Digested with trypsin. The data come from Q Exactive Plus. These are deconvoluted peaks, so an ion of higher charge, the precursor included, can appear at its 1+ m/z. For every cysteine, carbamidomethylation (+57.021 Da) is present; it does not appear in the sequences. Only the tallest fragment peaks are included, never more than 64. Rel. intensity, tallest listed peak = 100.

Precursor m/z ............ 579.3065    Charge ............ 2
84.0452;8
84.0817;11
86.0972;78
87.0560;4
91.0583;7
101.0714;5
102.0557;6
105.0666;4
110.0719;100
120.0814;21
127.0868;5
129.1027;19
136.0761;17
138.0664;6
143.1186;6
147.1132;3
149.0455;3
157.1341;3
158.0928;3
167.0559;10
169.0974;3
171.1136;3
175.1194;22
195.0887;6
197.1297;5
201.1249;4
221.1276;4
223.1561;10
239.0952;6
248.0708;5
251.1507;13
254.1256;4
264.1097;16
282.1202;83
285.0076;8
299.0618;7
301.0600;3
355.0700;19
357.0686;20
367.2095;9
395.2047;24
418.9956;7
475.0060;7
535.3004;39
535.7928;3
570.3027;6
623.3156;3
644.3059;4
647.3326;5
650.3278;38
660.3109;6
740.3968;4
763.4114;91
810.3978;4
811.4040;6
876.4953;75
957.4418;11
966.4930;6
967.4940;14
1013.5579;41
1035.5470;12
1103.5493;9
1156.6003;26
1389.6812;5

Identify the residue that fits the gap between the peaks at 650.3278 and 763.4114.
The spacing comes out at 113.0836. That corresponds to leucine or isoleucine (L/I), residue mass 113.0841.

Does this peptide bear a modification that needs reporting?
No.

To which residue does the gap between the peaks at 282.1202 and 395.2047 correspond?
Between the peaks lies a gap of 113.0845, matching leucine or isoleucine (L/I), for which the residue mass is 113.0841.

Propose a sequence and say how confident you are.
SGHLIDFNVR, 99%

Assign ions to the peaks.
immonium L/I 86.0972 | immonium N 87.0560 | immonium H 110.0719 | immonium F 120.0814 | y1-NH3 158.0928 | y1 175.1194 | internal GH 195.0887 | internal HL-CO 223.1561 | internal HL 251.1507 | a3 254.1256 | b3-H2O 264.1097 | b3 282.1202 | a4 367.2095 | b4 395.2047 | y4 535.3004 | y9^2 535.7928 | prec-H2O^2 570.3027 | b6 623.3156 | y5 650.3278 | y6 763.4114 | y7 876.4953 | y8 1013.5579

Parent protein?
nitrate reductase (quinone) (narG, A0A0M7FS74), residues 640 to 649 (not unique: other genes encoding it, 8).